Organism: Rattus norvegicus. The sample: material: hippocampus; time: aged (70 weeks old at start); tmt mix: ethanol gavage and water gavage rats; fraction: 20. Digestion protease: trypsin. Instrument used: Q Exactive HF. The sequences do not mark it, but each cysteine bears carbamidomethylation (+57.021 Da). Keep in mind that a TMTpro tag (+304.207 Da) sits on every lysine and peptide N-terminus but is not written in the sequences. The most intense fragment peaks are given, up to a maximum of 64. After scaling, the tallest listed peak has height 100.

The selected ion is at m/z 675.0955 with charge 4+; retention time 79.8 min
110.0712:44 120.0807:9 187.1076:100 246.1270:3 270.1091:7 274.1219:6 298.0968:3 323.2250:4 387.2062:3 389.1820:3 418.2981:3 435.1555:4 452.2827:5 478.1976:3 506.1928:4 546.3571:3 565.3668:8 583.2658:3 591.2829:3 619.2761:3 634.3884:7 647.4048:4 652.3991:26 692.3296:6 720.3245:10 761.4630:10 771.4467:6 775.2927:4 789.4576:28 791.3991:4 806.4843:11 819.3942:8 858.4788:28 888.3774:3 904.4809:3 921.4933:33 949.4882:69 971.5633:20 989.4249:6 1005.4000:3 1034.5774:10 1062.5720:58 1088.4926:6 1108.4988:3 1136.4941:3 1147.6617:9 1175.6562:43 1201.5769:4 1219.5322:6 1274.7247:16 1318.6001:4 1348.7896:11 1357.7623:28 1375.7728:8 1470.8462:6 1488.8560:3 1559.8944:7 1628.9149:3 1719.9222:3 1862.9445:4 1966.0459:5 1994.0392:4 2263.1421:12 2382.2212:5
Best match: FLSHCLLVTLACHHPGDFTPA - very high, 99%
Modified residues: only the fixed ones
Calculated mass: 2696.3528 Da
Precursor error: +0.0 ppm
Explained intensity: 76%
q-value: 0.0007
Observed mass: 2696.353 Da
Order not shown by the fragments: P15-D17, F18-T19, P20-A21
Fragment matches: y(2) at 187.11; b(1) at 452.28; b(2) at 565.37; b(3) at 652.40; b(4) at 789.46; b(5) at 949.49; b(6) at 1062.57; b(7) at 1175.66; b(8) at 1274.72; b(9) at 1375.77; b(10) at 1488.86; b(11) at 1559.89; b(12) at 1719.92; b(14) at 1994.04; b(17) at 2263.14; b(3)-H2O at 634.39; b(4)-H2O at 771.45; b(9)-H2O at 1357.76; b(10)-H2O at 1470.85; a(4) at 761.46; a(5) at 921.49; a(6) at 1034.58; a(7) at 1147.66; a(14) at 1966.05; CL-CO internal at 246.13; PGD internal at 270.11; CL internal at 274.12; HC internal at 298.10; CLL internal at 387.21; CHH internal at 435.16; ACHH internal at 506.19; imm. H at 110.07; imm. F at 120.08